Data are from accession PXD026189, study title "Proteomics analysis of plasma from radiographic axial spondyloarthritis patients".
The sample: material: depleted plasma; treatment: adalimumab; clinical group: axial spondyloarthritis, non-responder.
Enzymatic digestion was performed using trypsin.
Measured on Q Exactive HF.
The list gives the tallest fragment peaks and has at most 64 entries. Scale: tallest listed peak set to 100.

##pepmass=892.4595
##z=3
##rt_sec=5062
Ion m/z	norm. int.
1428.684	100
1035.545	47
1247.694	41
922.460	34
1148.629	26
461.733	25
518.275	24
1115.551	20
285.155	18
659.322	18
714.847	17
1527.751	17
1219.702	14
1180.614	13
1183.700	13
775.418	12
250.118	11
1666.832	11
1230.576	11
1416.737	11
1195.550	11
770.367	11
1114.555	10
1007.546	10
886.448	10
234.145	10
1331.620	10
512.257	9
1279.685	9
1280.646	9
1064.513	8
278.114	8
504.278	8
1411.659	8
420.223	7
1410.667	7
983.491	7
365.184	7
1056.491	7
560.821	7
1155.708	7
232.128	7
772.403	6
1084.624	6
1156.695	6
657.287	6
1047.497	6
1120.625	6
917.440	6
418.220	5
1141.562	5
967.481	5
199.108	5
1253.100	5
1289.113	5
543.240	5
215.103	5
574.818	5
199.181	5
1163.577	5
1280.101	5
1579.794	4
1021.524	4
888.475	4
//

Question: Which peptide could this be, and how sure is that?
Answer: FNRPFLM(+15.99)IIVPTDTQNIFFMSK - very strong, 99%

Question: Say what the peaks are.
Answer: [(234.145, "y(2)"), (365.184, "y(3)"), (512.257, "y(4)"), (659.322, "y(5)"), (772.403, "y(6)"), (886.448, "y(7)"), (1115.551, "y(9)"), (1230.576, "y(10)"), (1331.620, "y(11)"), (1428.684, "y(12)"), (714.847, "y(12)²⁺"), (1527.751, "y(13)"), (418.220, "b(3)"), (775.418, "b(6)"), (922.460, "b(7)"), (461.733, "b(7)²⁺"), (1035.545, "b(8)"), (518.275, "b(8)²⁺"), (1148.629, "b(9)"), (574.818, "b(9)²⁺"), (1247.694, "b(10)"), (1410.667, "y(12)-H2O"), (1411.659, "y(12)-NH3"), (1084.624, "b(9)-CH4SO"), (1183.700, "b(10)-CH4SO"), (1007.546, "a(8)"), (1120.625, "a(9)"), (1219.702, "a(10)"), (199.108, "int. PT"), (543.240, "int. PTDTQ"), (657.287, "int. PTDTQN")]

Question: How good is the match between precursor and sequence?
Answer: With a calculated m/z of 892.4623, the error comes to -3.2 ppm.

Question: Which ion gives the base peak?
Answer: At m/z 1428.684 the ion is y(12), which denotes the last 12 residues (PTDTQNIFFMSK), charge 1+.